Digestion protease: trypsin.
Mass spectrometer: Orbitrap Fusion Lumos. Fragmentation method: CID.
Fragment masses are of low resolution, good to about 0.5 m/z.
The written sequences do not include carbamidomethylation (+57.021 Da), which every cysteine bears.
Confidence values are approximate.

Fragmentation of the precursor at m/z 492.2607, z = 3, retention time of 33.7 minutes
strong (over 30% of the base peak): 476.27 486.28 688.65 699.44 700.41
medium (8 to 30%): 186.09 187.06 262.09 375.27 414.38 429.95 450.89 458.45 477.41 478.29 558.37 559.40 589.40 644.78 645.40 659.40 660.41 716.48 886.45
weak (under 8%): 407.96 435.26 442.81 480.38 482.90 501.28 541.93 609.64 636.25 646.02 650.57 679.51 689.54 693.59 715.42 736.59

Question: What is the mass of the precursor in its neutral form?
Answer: Applying (m/z − 1.00728) × 3 yields 1473.760 Da.

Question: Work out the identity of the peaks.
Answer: y2 262.09; y3 375.27; y4 476.27; y5 589.40; y6 736.59; y11++ 644.78; y12++ 688.65; b8 886.45; y12-H2O++ 679.51; b10-H2O++ 541.93; prec-H2O+++ 486.28; y4 isotope 477.41

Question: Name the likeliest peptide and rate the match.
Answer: VSATHDQFLTISR, 0.99

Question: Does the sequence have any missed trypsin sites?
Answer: Missed cleavages: none.

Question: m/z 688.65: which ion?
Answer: The peak at m/z 688.65 is assigned to y12++, which represents the last 12 residues (SATHDQFLTISR), charge 2+.

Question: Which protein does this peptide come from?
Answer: Methylmalonyl-CoA mutase small subunit (H641_07692, U1GBT3), residues 281 to 293 (shared; other genes: 1).

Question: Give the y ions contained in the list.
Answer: y2, y3, y4, y5, y6, y11 and y12.